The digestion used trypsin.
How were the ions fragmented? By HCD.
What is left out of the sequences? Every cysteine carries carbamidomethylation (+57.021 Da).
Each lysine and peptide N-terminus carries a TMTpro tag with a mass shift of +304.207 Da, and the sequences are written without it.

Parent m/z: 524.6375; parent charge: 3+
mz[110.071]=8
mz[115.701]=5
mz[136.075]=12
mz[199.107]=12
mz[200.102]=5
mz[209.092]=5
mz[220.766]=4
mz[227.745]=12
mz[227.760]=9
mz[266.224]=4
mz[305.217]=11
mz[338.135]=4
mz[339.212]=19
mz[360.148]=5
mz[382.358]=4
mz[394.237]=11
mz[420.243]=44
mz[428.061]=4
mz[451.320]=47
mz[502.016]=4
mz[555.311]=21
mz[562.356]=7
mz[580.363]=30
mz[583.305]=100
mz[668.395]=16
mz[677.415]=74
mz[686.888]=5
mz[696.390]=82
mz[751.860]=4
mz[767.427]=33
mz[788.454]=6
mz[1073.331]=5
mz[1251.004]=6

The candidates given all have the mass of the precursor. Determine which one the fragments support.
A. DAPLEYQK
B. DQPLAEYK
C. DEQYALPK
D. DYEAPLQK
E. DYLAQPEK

E

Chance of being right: 99%
Interpreted peaks:
y1 451.320
y2 580.363
y3 677.415
y3^2+ 339.212
b1 420.243
b2 583.305
b3 696.390
b4 767.427
y2-18 562.356
y4-17 788.454
y4-18^2+ 394.237
a2 555.311
a3 668.395
int AQ 200.102
imm Y 136.075
intact tag 305.217